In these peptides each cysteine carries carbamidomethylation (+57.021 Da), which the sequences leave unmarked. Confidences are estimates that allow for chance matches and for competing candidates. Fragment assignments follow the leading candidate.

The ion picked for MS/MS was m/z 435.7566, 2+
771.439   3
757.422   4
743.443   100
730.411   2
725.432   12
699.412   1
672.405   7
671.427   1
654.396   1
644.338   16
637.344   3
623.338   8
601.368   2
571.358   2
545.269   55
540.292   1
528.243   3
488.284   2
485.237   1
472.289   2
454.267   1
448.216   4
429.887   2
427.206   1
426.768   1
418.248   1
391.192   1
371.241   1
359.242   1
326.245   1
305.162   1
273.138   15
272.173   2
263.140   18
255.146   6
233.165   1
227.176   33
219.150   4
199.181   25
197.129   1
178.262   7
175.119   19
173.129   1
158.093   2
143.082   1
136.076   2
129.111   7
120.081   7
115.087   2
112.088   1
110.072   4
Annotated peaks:
175.119  y1 +R
391.192  y3 +SE
448.216  y4 +G
545.269  y5 +P
273.138  y5^2
644.338  y6 +V
757.422  y7 +L
227.176  b2 +IL
326.245  b3 +V
158.093  y1-NH3
528.243  y5-NH3
199.181  a2
197.129  int(VP)
112.088  imm. R-NH3
Leading candidate: ILVPGSER
Probability correct: 0.99
Modified residues: none
Formula: C38H67N11O12
Precursor error: +1.8 ppm
Explained intensity: 45%
Taxon: Rhizobium etli
Order not shown by the fragments: S6-E7

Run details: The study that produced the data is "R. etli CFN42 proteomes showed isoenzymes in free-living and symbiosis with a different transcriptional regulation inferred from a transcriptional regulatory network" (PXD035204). Sample from Rhizobium etli CFN 42. Sample conditions: strain: CFN42; material: free-living cells; setting: free-living culture; time: 6 h growth; medium: minimal medium with ammonium chloride and succinate. Enzyme used for proteolysis: trypsin. Run on LTQ, fragmented with HCD.